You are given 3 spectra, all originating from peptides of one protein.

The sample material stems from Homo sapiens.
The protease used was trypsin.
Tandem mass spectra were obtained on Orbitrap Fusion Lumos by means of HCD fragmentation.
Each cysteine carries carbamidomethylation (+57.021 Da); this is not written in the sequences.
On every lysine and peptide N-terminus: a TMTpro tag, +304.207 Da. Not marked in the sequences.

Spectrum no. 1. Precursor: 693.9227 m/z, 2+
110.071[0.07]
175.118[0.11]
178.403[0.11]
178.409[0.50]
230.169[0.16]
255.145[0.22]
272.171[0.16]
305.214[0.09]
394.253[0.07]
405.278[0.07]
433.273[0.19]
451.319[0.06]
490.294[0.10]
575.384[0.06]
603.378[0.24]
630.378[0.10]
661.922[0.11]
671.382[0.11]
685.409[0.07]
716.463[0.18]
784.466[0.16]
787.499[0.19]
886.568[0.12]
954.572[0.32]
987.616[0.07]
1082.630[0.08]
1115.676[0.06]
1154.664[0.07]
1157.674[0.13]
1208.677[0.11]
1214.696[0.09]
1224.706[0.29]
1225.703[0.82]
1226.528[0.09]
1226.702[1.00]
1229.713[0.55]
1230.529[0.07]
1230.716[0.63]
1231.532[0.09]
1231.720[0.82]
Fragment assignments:
- y1, 175.12
- y2, 272.17
- y6, 671.38
- y7, 784.47
- y9, 954.57
- b1, 433.27
- b2, 490.29
- b3, 603.38
- b4, 716.46
- b5, 787.50
- b6, 886.57
- b7, 987.62
- b8, 1115.68
- y2-NH3, 255.15
- a1, 405.28
- a3, 575.38
- parent-NH3 2+, 685.41
- intact tag, 305.21
Peptide: QGIIAVTQPR 0.99

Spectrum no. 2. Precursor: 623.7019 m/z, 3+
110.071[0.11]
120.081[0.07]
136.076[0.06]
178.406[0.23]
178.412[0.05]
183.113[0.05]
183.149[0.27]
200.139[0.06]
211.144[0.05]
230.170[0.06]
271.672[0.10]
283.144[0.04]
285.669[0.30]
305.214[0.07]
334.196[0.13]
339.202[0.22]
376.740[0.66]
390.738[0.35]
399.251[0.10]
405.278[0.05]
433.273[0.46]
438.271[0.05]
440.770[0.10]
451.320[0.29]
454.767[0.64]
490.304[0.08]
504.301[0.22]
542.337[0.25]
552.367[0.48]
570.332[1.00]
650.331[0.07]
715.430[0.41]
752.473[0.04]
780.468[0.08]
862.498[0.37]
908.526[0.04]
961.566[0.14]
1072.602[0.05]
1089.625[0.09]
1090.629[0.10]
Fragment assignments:
- y1, 451.32
- y2, 552.37
- y3, 715.43
- y4, 862.50
- y5, 961.57
- y6, 1089.63
- b1, 433.27
- b2, 570.33
- b2 2+, 285.67
- b3 2+, 334.20
- b4, 780.47
- b4 2+, 390.74
- b5, 908.53
- b5 2+, 454.77
- b6 2+, 504.30
- y6-NH3, 1072.60
- a1, 405.28
- a2, 542.34
- a4, 752.47
- internal PI-CO, 183.15
- internal PI, 211.14
- internal PIQ, 339.20
- internal PIQV, 438.27
- imm. H, 110.07
- imm. F, 120.08
- imm. Y, 136.08
- intact tag, 305.21
- y6 isotope, 1090.63
Peptide: QHPIQVFYTK 0.99

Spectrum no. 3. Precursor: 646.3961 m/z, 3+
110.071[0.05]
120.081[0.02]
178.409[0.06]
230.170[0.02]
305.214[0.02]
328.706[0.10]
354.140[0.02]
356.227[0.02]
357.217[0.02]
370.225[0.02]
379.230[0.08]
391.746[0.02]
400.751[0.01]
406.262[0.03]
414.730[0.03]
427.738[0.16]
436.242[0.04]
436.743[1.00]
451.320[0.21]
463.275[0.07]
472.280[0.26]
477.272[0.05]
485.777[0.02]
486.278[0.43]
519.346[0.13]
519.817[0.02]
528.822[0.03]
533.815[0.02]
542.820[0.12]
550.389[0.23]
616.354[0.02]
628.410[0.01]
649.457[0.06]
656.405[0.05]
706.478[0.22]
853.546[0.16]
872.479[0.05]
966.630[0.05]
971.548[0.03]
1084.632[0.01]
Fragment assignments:
- y1, 451.32
- y2, 550.39
- y3, 649.46
- y4, 706.48
- y5, 853.55
- y6, 966.63
- b1, 406.26
- b2, 519.35
- b3, 656.41
- b3 2+, 328.71
- b4 2+, 379.23
- b5, 872.48
- b5 2+, 436.74
- b6, 971.55
- b6 2+, 486.28
- b7, 1084.63
- b7 2+, 542.82
- b8 2+, 616.35
- b4-H2O 2+, 370.23
- b5-H2O 2+, 427.74
- b6-H2O 2+, 477.27
- b7-H2O 2+, 533.82
- a3, 628.41
- internal HTD, 354.14
- imm. H, 110.07
- imm. F, 120.08
- intact tag, 305.21
Peptide: TIHTDVLFGVVK 0.99

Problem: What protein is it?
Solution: ATP-dependent RNA helicase DHX33 (DHX33, Q9H6R0).

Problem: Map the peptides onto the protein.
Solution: QGIIAVTQPR (119-128), TIHTDVLFGVVK (200-211), QHPIQVFYTK (255-264).

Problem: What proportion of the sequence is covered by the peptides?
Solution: 32 of its 707 residues (5%).